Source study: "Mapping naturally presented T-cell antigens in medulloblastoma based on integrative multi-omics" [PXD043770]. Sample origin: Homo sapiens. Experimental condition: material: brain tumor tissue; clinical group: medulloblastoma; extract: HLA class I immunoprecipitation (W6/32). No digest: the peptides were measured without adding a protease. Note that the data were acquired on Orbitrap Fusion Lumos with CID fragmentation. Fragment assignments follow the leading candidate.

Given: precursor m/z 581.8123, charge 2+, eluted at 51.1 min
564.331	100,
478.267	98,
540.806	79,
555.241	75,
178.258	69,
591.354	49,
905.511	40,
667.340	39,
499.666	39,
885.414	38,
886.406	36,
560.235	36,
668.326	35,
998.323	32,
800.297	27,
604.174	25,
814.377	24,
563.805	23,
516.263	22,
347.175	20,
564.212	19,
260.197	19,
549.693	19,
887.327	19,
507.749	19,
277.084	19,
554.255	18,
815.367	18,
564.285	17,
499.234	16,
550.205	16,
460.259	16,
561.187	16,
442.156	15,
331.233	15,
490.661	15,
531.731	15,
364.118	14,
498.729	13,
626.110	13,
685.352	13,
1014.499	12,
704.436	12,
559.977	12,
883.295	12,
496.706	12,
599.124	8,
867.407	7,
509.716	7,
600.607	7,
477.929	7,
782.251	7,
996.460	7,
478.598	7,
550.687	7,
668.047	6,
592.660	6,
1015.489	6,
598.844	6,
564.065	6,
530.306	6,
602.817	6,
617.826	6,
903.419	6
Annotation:
260.197  y2
331.233  y3
347.175  M[+15.9949]AK internal
442.156  b4-NH3
460.259  y4-H2O
478.267  y4
507.749  b9-NH3^2+
516.263  b9^2+
554.255  b5-H2O
555.241  b5-NH3
591.354  y5
667.340  b6-H2O
668.326  b6-NH3
685.352  b6
704.436  y6
814.377  b7-H2O
815.367  b7-NH3
885.414  b8-H2O
903.419  b8
905.511  y8
1014.499  b9-NH3
Possible peptides:
* QESNLIM[+15.9949]AKL: confident
Modifications: oxidation on M7
Chemical formula: C49H87N13O17S
Calculated monoisotopic mass: 1161.6064 Da
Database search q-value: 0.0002
Protein's organism: Homo sapiens
Residues the ladder does not order: Q1-E2, S3-N4